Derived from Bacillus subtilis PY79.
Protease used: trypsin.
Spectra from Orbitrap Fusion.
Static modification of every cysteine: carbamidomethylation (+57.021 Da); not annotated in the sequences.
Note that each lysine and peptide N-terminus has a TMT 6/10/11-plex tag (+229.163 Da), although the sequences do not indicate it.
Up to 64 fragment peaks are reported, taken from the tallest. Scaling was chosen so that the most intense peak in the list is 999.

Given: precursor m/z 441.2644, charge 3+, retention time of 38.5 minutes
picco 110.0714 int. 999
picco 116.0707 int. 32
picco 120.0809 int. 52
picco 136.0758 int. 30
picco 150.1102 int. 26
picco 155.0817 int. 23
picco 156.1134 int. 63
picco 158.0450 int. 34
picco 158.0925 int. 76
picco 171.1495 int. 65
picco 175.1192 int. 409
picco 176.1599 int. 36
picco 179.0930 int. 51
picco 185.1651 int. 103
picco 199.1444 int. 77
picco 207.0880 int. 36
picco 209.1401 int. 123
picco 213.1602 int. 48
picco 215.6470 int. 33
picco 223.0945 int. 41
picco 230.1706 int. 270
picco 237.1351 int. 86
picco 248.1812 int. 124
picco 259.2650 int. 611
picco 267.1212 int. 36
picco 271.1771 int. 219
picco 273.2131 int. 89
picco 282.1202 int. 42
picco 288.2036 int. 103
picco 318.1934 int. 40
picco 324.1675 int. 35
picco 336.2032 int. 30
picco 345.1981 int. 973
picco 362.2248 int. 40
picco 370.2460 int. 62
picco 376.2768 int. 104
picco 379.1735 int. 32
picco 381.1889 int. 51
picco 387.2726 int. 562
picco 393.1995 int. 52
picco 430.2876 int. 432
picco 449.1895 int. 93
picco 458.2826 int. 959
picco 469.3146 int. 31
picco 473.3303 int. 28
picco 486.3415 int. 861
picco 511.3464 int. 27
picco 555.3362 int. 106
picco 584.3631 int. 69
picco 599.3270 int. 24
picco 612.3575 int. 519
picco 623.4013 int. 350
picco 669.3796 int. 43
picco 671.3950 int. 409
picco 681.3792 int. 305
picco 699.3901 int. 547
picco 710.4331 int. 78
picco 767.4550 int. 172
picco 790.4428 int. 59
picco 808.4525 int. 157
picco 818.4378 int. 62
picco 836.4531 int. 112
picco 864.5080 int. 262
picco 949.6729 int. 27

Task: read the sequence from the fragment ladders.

Precursor neutral mass is 1320.771 Da (m/z 441.2644, charge state 3+).

With water plus a proton (19.018) as the starting point, the y ladder from the C-terminus reads:
y1 175.1192: +156.1014 = R
y2 288.2036: +113.0844 = L/I
y3 387.2726: +99.0690 = V
y4 486.3415: +99.0689 = V
y5 623.4013: +137.0598 = H
y6 710.4331: +87.0318 = S
y7 767.4550: +57.0219 = G
y8 864.5080: +97.0530 = P
MH+ - last y ion: 457.27 = a gap that fits D + L/I, or E + V, or M + P, after taking off the terminal +229.16 (order open)

b series (read from the N-terminus; start 1.007, a proton):
b1 345.1981: +344.1908 = D with the terminal +229.16
b2 458.2826: +113.0845 = L/I
b3 555.3362: +97.0536 = P
b4 612.3575: +57.0213 = G
b5 699.3901: +87.0326 = S
b6 836.4531: +137.0630 = H

The matching peptide is DIPGSHVVIR; 1320.772 Da is its calculated mass. These steps cannot tell L from I.

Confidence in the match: 99%
Identified fragments:
110.0714: imm. H
155.0817: internal-PG
158.0925: y_1-17
171.1495: internal-VV-28
175.1192: y_1
185.1651: internal-VI-28
199.1444: internal-VV
209.1401: internal-HV-28
213.1602: internal-VI
230.1706: whole tag
237.1351: internal-HV
271.1771: y_2-17
282.1202: internal-GSH
288.2036: y_2
324.1675: internal-SHV
336.2032: internal-HVV
345.1981: b_1
370.2460: y_3-17
379.1735: internal-PGSH
381.1889: internal-GSHV
387.2726: y_3
430.2876: a_2
458.2826: b_2
469.3146: y_4-17
486.3415: y_4
555.3362: b_3
584.3631: a_4
612.3575: b_4
623.4013: y_5
671.3950: a_5
681.3792: b_5-18
699.3901: b_5
710.4331: y_6
767.4550: y_7
808.4525: a_6
818.4378: b_6-18
836.4531: b_6
864.5080: y_8